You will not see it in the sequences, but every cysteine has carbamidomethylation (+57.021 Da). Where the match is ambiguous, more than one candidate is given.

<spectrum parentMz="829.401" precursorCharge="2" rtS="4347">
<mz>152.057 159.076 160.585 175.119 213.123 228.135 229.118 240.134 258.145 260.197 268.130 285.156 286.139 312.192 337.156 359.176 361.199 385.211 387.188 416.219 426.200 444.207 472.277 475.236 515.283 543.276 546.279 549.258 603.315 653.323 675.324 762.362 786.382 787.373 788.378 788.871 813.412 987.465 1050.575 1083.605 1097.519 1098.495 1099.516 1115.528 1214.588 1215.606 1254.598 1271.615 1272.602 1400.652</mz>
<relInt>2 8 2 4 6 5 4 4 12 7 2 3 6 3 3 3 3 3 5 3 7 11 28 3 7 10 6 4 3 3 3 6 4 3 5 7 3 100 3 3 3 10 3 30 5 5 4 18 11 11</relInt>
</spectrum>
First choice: SAVEGVQPQSEANWR
Chance of being right: 99%
Modifications: none
Molecular formula: C70H108N22O25
Theoretical neutral mass: 1656.7856 Da
Backbone bonds with an ion: 12 of 14
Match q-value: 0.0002
Protein: Elongation factor G (fusA, O66428)
Position in protein: 111-125
Observed mass: 1656.787 Da
Peptide ends: one end was not made by the enzyme
Order not shown by the fragments: S1-A2, P8-Q9
Fragment matches:
| m/z | ion |
|---|---|
| 987.47 | y(8) |
| 1115.53 | y(9) |
| 1271.62 | y(11) |
| 258.15 | b(3) |
| 444.21 | b(5) |
| 1400.65 | y(12) |
| 1098.50 | y(9)-NH3 |
| 543.28 | b(6) |
| 159.08 | b(2) |
| 515.28 | a(6) |
| 426.20 | b(5)-H2O |
| 546.28 | y(4) |
| 762.36 | y(6) |
| 286.14 | int VEG |
| 387.19 | b(4) |
| 228.14 | int VQ |
| 1214.59 | y(10) |
| 175.12 | y(1) |
| 240.13 | b(3)-H2O |
| 229.12 | int VE |
| 549.26 | y(9)-H2O^2 |
| 1254.60 | y(11)-NH3 |
| 361.20 | y(2) |
| 675.32 | y(5) |
| 385.21 | int VEGV |
| 1097.52 | y(9)-H2O |
| 653.32 | b(7)-H2O |
| 285.16 | int GVQ |
| 475.24 | y(3) |
| 268.13 | int VEG-H2O |

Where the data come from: The sample originates from Aquifex aeolicus. Shotgun proteomic profiling of the chemolithoautotrophic hyperthermophile Aquifex aeolicus grown on hydrogen, thiosulfate and CO2, to check which carbon fixation enzymes (reverse TCA cycle, putative Wood-Ljungdahl-like pathway) are produced. These two runs are duplicate total-protein extracts prepared with the S-Trap method; there is no experimental contrast. Experimental condition: strain: VF5; material: cells; medium: SME mineral medium with thiosulfate under H2/CO2; time: late exponential phase; extract: total protein extract (5% SDS), S-Trap digestion. Proteolysis: trypsin. The mass spectrometer used was Q Exactive, with HCD as the fragmentation method.